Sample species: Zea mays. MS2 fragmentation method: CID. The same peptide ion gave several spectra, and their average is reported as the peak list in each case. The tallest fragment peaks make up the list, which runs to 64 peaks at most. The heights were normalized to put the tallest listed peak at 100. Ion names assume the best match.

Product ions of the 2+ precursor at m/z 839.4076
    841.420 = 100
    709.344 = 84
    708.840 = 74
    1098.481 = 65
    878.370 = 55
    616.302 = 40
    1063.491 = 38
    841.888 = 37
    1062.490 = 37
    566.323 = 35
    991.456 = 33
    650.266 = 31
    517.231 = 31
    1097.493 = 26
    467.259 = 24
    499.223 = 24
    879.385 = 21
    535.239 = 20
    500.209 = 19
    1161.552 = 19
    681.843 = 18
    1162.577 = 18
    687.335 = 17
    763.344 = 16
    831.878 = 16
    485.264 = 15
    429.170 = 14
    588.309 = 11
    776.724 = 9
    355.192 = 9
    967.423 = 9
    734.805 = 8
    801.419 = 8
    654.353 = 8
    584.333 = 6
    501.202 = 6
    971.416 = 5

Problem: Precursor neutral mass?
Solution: Multiplying (m/z − 1.00728) by 2 gives a neutral mass of 1676.801 Da.

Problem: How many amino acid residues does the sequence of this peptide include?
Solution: Residue count: 16.

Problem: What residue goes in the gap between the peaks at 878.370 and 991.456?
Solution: The peaks are 113.086 apart, matching leucine or isoleucine (L/I) with residue mass 113.084.

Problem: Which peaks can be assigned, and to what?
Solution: 535.239 is y5 | 650.266 is y6 +N[Deamidated] | 763.344 is y7 +L | 878.370 is y8 +D | 991.456 is y9 +I | 1062.490 is y10 +A | 1161.552 is y11 +V | 708.840 is y14 2+ +PSA | 517.231 is b5 | 616.302 is b6 +V | 687.335 is b7 +A | 429.170 is b4-NH3 | 499.223 is b5-H2O | 500.209 is b5-NH3 | 588.309 is a6 | 355.192 is int. PSAV | 709.344 is y14 2+ 13C | 879.385 is y8 13C | 1063.491 is y10 13C

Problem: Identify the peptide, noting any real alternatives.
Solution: FNPSAVAIDLN[Deamidated]SGESR (prob. 99%)

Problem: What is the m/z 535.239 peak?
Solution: m/z 535.239 is due to y5, that is, the last 5 residues (SGESR), charge 1+.